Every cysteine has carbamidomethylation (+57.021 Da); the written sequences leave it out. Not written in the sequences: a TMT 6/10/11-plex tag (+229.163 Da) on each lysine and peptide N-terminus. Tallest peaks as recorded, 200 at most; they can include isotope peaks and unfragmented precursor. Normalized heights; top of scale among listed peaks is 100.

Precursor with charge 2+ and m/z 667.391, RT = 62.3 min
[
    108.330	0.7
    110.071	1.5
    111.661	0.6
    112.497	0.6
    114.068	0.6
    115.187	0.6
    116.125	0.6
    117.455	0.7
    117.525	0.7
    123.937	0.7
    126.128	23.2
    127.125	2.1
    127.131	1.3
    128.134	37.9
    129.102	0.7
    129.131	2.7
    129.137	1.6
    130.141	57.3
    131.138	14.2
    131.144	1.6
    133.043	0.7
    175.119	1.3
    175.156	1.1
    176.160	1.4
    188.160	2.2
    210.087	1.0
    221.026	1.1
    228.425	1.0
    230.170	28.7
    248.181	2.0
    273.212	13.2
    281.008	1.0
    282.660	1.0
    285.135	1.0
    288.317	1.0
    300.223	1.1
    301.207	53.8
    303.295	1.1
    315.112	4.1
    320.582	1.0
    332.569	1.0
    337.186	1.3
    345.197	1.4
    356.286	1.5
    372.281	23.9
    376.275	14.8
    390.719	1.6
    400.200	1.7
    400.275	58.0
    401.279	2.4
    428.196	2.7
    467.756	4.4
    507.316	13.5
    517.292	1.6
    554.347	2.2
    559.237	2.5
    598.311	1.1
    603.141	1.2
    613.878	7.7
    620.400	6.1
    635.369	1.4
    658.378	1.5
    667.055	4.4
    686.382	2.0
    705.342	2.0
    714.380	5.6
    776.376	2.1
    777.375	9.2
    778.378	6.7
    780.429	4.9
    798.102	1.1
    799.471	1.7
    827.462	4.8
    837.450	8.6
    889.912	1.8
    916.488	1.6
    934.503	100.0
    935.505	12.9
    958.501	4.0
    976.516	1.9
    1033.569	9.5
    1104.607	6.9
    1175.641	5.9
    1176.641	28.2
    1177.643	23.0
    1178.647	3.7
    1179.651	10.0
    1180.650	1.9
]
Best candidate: AVPGCLMK, almost certain, 99%
PTMs: only the fixed ones
Elemental formula: C53[13C]8H106N12[15N]2O14S2
Matched intensity: 77%
Cleavages seen: 7 of 7
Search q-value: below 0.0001
Protein match: Long-chain-fatty-acid--CoA ligase ACSBG1 (ACSBG1, A0ABI7Z3X1)
Species: Felis catus
Observed mass: 1332.767 Da
Peak assignments: 934.50 is y6, 400.28 is b2, 130.14 is reporter, 301.21 is b1, 128.13 is reporter, 230.17 is cleaved tag, 372.28 is a2, 126.13 is reporter, 376.28 is y1, 131.14 is reporter, 507.32 is y2, 273.21 is a1, 935.51 is y6 M+1, 1033.57 is y7, 837.45 is y5, 620.40 is y3, 714.38 is b5, 780.43 is y4, 827.46 is b6, 467.76 is y6(2+), 315.11 is int(PGC), 958.50 is b7, 129.13 is reporter, 428.20 is int(PGCL), 559.24 is int(PGCLM), 401.28 is b2 M+1, 554.35 is b4, 127.13 is reporter, 686.38 is a5, 799.47 is a6, 517.29 is y7(2+), 129.14 is reporter, 390.72 is y4(2+), 131.14 is reporter, 658.38 is parent-H2O(2+), 127.13 is reporter, 133.04 is imm C(cam)

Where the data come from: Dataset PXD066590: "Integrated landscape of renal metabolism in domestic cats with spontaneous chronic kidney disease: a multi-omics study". Sample organism: Felis catus. Recorded for this sample: material: kidney medulla. Digestion: trypsin. Spectra from Orbitrap Fusion Lumos.